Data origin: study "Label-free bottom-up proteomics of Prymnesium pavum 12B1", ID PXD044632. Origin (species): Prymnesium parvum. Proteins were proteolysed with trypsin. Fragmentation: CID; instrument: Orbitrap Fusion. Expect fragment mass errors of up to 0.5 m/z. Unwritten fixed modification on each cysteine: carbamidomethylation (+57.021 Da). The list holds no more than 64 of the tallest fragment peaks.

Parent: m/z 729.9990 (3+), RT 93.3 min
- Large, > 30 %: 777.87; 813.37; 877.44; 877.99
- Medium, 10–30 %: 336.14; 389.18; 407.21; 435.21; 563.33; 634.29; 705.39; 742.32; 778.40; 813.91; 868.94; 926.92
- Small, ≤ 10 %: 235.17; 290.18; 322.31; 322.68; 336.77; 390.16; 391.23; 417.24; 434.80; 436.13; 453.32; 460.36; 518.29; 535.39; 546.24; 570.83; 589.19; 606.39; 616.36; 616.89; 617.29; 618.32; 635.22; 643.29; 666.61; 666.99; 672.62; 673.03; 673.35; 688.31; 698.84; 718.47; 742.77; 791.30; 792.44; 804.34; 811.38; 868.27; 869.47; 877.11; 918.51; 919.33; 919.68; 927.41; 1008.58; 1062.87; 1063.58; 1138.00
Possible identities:
1) GDYVQAASNAASELYGYGHSK (confidence 0.99)
Error: -5.3 ppm
Bonds covered: 8 of 20
Matched peaks:
811.38 y7
698.84 y13 2+
742.32 y14 2+
777.87 y15 2+
813.37 y16 2+
877.44 y17 2+
926.92 y18 2+
1008.58 y19 2+
336.14 b3
435.21 b4
563.33 b5
634.29 b6
705.39 b7
792.44 b8
417.24 b4-H2O
546.24 b5-NH3
616.36 b6-H2O
688.31 b7-NH3
407.21 a4
436.13 b4 iso1
635.22 b6 iso1